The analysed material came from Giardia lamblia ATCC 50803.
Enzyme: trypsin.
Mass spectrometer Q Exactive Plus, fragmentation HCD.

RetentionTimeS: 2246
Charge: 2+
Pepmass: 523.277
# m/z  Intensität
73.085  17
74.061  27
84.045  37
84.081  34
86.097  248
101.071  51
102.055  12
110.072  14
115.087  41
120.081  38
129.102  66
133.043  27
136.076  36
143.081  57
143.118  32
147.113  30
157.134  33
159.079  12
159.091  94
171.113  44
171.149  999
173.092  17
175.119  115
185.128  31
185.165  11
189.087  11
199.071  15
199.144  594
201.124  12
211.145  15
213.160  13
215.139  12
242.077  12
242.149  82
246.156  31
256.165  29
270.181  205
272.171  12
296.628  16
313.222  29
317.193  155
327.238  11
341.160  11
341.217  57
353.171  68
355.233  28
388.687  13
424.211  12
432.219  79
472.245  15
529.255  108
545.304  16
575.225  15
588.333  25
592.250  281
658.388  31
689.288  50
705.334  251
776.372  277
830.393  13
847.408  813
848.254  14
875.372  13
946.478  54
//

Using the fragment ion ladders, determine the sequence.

Precursor (2+) at m/z 523.277: neutral mass 1044.539 Da.

y-ion series, C-terminus onward, starting at 19.018 (water plus a proton):
y1 175.119: +156.101 = R
y2 246.156: +71.037 = A
y3 317.193: +71.037 = A
y4 432.219: +115.026 = D
y5 592.250: +160.031 = C(+57.02)
y6 705.334: +113.084 = L/I
y7 776.372: +71.038 = A
y8 847.408: +71.036 = A
y9 946.478: +99.070 = V
Gap between the last y ion and the whole peptide (MH+): 99.07 = V

b series read N-terminus first; origin at a proton (1.007):
b2 199.144: +198.137 = a mass that would fit V + V
b3 270.181: +71.037 = A
b4 341.217: +71.036 = A

Spectrum assigned to VVAALC(+57.02)DAAR (calc. 1044.539 Da). The ladders do not distinguish L from I.

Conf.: 0.99
Assignments: 171.15 (a(2)), 847.41 (y(8)), 199.14 (b(2)), 592.25 (y(5)), 776.37 (y(7)), 705.33 (y(6)), 86.10 (imm. L/I), 270.18 (b(3)), 317.19 (y(3)), 175.12 (y(1)), 242.15 (int. VAA), 432.22 (y(4)), 353.17 (y(6)++), 143.08 (int. AA), 341.22 (b(4)), 946.48 (y(9)), 171.11 (int. VA), 115.09 (int. AA-CO), 157.13 (int. AL-CO), 143.12 (int. VA-CO), 185.13 (int. AL), 246.16 (y(2)), 256.17 (int. AAL), 313.22 (a(4)), 355.23 (int. VAAL), 133.04 (imm. C(cam)), 296.63 (y(5)++), 575.23 (y(5)-NH3), 388.69 (y(7)++), 424.21 (y(8)++)